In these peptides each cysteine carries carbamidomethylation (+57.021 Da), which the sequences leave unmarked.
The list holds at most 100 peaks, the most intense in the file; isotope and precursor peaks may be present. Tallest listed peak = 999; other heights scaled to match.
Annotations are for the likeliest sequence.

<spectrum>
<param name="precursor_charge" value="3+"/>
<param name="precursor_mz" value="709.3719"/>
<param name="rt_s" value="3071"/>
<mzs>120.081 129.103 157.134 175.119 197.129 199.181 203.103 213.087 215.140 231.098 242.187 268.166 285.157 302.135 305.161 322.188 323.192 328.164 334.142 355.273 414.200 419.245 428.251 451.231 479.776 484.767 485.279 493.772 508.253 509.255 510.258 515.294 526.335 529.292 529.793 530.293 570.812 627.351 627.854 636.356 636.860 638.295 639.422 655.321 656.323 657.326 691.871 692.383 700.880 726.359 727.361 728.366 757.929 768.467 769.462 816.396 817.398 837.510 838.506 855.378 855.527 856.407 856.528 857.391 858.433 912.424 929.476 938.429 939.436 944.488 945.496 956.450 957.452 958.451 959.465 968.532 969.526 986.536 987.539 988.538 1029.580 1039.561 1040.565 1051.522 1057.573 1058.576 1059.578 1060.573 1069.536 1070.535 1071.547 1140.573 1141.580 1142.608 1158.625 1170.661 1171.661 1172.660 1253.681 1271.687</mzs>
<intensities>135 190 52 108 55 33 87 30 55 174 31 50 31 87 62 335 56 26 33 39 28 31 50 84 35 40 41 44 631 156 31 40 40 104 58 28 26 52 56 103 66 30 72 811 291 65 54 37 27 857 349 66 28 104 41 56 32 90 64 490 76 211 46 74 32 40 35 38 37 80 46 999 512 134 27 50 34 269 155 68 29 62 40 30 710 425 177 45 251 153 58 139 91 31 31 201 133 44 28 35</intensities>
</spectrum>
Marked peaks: y1 (175.119) | y2 (322.188) | y3 (451.231) | y4 (508.253) | y5 (655.321) | y5++ (328.164) | y6 (726.359) | y8 (956.450) | y9 (1069.536) | y10 (1140.573) | b2 (242.187) | b3 (355.273) | b6 (526.335) | b7 (639.422) | b8 (768.467) | b9++ (428.251) | b10 (986.536) | b10++ (493.772) | b11 (1057.573) | b11++ (529.292) | b12 (1170.661) | b13++ (636.356) | b14++ (700.880) | y2-NH3 (305.161) | y5-NH3 (638.295) | y9-H2O (1051.522) | b9-H2O++ (419.245) | b10-H2O (968.532) | b10-H2O++ (484.767) | b11-H2O (1039.561) | b13-H2O++ (627.351) | b14-H2O++ (691.871) | a11 (1029.580) | internal IT-H2O (197.129) | internal TE-CO (203.103) | internal TE-H2O (213.087) | internal IT (215.140) | internal TE (231.098) | internal LGGG (285.157) | internal TEA (302.135) | internal FGE (334.142) | Imm-F (120.081) | y2 13C (323.192) | y4 13C (509.255) | y4 13C2 (510.258) | b11++ 13C (529.793) | b11++ 13C2 (530.293) | b13-H2O++ 13C (627.854) | b13++ 13C (636.860) | y5 13C (656.323) | y5 13C2 (657.326) | y6 13C (727.361) | y6 13C2 (728.366) | y8 13C (957.452) | y8 13C2 (958.451) | b10 13C (987.539) | b10 13C2 (988.538) | b11-H2O 13C (1040.565) | b11 13C (1058.576) | b11 13C2 (1059.578) | b11 13C3 (1060.573) | y9 13C (1070.535) | y9 13C2 (1071.547) | y10 13C (1141.580) | b12 13C (1171.661) | b12 13C2 (1172.660)
Top hit: KLLGGGIESMAITEAFGEFR - 0.99
PTMs: none
Calculated monoisotopic mass: 2125.0878 Da
Mass error: +2.9 ppm
Share of listed intensity explained: 82%
Precursor neutral mass: 2125.094 Da
Order not fixed by the main ion series: K1-L2

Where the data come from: The origin of the sample is Homo sapiens. Fragmentation technique: HCD.